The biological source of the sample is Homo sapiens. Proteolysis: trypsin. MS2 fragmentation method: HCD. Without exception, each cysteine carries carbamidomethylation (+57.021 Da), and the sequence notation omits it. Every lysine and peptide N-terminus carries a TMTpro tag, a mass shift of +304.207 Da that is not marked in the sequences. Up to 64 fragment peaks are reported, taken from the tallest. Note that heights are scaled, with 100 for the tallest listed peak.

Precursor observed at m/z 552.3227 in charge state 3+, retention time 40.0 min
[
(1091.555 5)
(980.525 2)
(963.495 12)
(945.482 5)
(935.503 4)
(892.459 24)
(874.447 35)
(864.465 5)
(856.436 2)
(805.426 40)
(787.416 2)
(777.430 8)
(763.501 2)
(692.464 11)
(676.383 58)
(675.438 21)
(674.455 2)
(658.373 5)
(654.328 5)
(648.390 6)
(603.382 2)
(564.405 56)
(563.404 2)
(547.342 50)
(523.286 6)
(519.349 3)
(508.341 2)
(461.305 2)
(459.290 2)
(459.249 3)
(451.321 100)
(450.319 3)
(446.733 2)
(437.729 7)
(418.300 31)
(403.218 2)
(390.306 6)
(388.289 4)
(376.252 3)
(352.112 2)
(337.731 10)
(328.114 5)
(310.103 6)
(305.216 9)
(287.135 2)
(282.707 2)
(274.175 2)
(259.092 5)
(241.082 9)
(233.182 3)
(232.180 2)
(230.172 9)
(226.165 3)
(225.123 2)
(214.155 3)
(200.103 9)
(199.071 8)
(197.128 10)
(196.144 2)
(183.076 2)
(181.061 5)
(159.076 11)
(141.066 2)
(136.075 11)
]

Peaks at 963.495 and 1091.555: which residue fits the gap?
Gap: 128.060 | Match: glutamine (Q) | Residue mass: 128.059

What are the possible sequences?
LEEESAQLK
P(correct): 99%

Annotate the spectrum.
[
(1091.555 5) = b7
(980.525 2) = ?
(963.495 12) = b6
(945.482 5) = b6-H2O
(935.503 4) = a6
(892.459 24) = b5
(874.447 35) = b5-H2O
(864.465 5) = a5
(856.436 2) = ?
(805.426 40) = b4
(787.416 2) = b4-H2O
(777.430 8) = a4
(763.501 2) = y4
(692.464 11) = y3
(676.383 58) = b3
(675.438 21) = y3-NH3
(674.455 2) = y3-H2O
(658.373 5) = b3-H2O
(654.328 5) = ?
(648.390 6) = a3
(603.382 2) = ?
(564.405 56) = y2
(563.404 2) = ?
(547.342 50) = b2
(523.286 6) = ?
(519.349 3) = a2
(508.341 2) = ?
(461.305 2) = ?
(459.290 2) = ?
(459.249 3) = ?
(451.321 100) = y1
(450.319 3) = ?
(446.733 2) = ?
(437.729 7) = ?
(418.300 31) = b1
(403.218 2) = ?
(390.306 6) = a1
(388.289 4) = ?
(376.252 3) = ?
(352.112 2) = ?
(337.731 10) = ?
(328.114 5) = ?
(310.103 6) = ?
(305.216 9) = whole tag
(287.135 2) = int. SAQ
(282.707 2) = y2^2
(274.175 2) = ?
(259.092 5) = int. EE
(241.082 9) = int. EE-H2O
(233.182 3) = ?
(232.180 2) = ?
(230.172 9) = ?
(226.165 3) = y1^2
(225.123 2) = ?
(214.155 3) = ?
(200.103 9) = int. AQ
(199.071 8) = ?
(197.128 10) = ?
(196.144 2) = ?
(183.076 2) = ?
(181.061 5) = ?
(159.076 11) = int. SA
(141.066 2) = int. SA-H2O
(136.075 11) = ?
]

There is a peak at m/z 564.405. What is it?
Ion y2 is the peak at m/z 564.405: the last 2 residues (LK), charge 1+.

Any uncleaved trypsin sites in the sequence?
It has none.

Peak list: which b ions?
b1, b2, b3, b4, b5, b6 and b7.